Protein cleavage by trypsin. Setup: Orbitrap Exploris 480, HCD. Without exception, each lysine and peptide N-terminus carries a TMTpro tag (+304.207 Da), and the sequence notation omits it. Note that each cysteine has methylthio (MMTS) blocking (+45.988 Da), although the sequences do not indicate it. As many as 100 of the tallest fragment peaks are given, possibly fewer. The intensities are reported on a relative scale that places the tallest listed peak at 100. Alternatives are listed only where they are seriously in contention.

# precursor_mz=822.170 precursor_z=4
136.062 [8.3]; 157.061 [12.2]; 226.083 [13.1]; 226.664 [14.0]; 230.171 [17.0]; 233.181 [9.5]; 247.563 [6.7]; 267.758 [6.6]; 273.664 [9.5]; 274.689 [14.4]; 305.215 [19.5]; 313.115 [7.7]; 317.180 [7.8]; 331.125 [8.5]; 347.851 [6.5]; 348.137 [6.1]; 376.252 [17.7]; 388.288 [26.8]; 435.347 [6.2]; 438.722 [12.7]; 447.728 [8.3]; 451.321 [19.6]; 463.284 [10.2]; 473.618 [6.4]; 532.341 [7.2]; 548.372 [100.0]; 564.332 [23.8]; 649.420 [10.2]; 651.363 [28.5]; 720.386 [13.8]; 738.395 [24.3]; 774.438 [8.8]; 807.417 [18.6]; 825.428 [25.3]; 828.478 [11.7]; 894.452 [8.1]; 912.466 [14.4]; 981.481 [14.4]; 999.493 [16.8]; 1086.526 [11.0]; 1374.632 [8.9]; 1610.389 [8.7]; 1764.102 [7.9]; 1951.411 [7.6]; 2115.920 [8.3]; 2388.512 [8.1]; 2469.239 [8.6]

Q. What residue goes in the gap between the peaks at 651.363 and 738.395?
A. Here the gap is 87.032, a match for serine (S) with its residue mass of 87.032.

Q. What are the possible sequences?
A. {"ASTSSSSSSSSNQQTEKETNTPK": "firm, 99%"}

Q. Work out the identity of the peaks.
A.
y2²⁺	274.689
cleaved tag	305.215
b1	376.252
y1	451.321
b2	463.284
y2	548.372
b3	564.332
y3	649.420
b4	651.363
b5-H2O	720.386
b5	738.395
b6-H2O	807.417
b6	825.428
y9²⁺	828.478
b7-H2O	894.452
b7	912.466
b8-H2O	981.481
b8	999.493
b9	1086.526
b12	1374.632

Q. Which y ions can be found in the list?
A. y1, y2, y3 and y9.

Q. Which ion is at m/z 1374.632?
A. m/z 1374.632, ion b12, the first 12 residues (ASTSSSSSSSSN), charge 1+.